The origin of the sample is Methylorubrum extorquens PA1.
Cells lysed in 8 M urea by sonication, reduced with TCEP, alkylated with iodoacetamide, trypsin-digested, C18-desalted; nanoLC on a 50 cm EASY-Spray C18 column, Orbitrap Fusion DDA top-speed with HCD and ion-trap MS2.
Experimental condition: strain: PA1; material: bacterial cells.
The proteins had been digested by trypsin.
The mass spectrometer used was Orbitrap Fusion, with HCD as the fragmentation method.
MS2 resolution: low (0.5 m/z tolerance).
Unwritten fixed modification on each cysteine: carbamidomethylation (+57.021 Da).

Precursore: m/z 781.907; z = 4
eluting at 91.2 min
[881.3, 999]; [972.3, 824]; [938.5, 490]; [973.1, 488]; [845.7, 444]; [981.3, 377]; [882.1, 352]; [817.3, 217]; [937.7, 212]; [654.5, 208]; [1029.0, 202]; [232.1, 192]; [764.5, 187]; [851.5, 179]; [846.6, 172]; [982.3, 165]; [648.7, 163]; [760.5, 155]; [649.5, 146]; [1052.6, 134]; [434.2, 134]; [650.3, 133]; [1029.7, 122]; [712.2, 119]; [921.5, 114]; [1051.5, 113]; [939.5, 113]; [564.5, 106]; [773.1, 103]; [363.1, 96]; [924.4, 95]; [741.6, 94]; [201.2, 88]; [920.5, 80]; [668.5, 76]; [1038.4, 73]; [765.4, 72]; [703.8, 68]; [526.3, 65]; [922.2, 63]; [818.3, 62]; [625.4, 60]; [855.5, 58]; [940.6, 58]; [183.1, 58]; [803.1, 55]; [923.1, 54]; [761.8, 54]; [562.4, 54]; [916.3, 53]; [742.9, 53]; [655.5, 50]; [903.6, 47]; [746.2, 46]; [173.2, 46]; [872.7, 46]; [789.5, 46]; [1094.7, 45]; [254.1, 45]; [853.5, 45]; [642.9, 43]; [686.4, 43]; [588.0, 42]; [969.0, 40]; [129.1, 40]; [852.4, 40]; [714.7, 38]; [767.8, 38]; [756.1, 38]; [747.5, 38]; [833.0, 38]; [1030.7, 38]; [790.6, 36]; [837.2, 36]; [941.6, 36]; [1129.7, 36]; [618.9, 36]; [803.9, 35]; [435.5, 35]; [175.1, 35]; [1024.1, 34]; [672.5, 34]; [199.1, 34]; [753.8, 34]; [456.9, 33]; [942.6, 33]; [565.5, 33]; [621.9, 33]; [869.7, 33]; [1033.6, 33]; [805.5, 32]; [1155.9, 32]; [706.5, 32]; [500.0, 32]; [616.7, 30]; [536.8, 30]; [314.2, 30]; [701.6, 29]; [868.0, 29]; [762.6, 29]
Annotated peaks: 881.3 = b17++, 972.3 = b19-H2O++, 938.5 = y9, 845.7 = b16++, 981.3 = b19++, 817.3 = b15++, 937.7 = b18++, 654.5 = b19+++, 232.1 = y2, 764.5 = y7, 851.5 = y8, 760.5 = b14++, 434.2 = y4, 1051.5 = y10, 939.5 = y9 iso1, 363.1 = y3, 924.4 = b9-NH3, 741.6 = b7, 765.4 = y7 iso1, 562.4 = y5, 852.4 = y8 iso1, 175.1 = y1, 1033.6 = y10-H2O
Assignment: VRAETIAAENVLHDLGAISILSSDSQAMGR [99%]
PTMs: none
Theoretical neutral mass: 3123.5983 Da
Bonds covered: 16 of 29
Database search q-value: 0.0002
Species: Methylorubrum extorquens
Residues the ladder does not order: V1-A7, A8-D14, D24-S25